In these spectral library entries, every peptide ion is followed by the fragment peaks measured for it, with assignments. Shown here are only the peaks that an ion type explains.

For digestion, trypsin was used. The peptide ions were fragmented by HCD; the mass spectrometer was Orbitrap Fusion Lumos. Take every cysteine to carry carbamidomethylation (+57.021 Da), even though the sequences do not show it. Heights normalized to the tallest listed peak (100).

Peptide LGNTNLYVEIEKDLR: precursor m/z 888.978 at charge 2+
136.076|37 "imm. Y"; 175.119|21 "y1"
216.099|17 "internal NT"; 285.157|16 "b3"
288.204|100 "y2"; 483.222|19 "b5-NH3"
500.248|13 "b5"; 531.327|14 "y4"
596.307|18 "b6-NH3"; 613.333|16 "b6"
660.370|21 "y5"; 773.454|21 "y6"
880.469|13 "prec-NH3++"; 902.497|51 "y7"
984.543|15 "y8-NH3"; 1001.566|70 "y8"
1164.630|88 "y9"; 1277.715|21 "y10"
1391.757|13 "y11"
How sure: secure, 99%